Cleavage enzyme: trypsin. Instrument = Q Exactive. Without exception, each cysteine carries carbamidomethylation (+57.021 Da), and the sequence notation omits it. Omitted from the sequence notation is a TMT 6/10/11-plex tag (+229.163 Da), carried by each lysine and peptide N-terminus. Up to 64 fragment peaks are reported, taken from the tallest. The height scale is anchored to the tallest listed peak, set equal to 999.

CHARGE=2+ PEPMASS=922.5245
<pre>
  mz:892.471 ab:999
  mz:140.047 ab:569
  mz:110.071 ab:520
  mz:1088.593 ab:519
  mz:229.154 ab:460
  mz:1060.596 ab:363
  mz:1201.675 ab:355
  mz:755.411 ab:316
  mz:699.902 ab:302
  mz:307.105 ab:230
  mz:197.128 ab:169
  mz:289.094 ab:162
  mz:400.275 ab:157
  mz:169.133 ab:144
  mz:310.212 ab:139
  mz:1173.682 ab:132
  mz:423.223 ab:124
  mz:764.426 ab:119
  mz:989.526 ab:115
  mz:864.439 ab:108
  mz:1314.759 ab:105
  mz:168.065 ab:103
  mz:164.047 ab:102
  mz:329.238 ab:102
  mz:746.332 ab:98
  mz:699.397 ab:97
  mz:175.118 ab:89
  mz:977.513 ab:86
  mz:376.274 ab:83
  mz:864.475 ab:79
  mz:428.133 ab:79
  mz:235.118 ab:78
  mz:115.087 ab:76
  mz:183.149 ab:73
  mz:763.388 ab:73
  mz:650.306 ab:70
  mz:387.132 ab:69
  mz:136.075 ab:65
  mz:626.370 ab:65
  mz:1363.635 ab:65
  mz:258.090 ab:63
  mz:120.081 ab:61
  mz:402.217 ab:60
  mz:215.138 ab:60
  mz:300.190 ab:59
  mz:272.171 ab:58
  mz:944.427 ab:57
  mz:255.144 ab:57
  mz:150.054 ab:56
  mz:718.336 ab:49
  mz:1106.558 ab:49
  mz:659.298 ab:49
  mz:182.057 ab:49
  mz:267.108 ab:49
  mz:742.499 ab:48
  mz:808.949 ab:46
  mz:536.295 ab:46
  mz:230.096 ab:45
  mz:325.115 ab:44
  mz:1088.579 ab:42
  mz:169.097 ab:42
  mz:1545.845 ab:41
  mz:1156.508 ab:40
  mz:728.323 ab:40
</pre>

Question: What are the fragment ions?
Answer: immonium H at 110.07 | internal AP at 169.10 | internal PV-CO at 169.13 | internal PV at 197.13 | internal LT at 215.14 | y2 at 229.15 | internal HP at 235.12 | internal EH at 267.11 | y3 at 300.19 | internal PVL at 310.21 | b1 at 329.24 | b2 at 400.28 | b4 at 626.37 | b11-H2O^2+ at 699.40 | b5 at 755.41 | a6 at 864.48 | b6 at 892.47 | b7 at 989.53 | a8 at 1060.60 | b8 at 1088.59 | a9 at 1173.68 | b9 at 1201.68 | b10 at 1314.76

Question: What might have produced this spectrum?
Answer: VAPEEHPVLLTEAPL (almost certain)

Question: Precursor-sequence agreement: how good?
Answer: Calc. m/z 922.5220, error +2.7 ppm.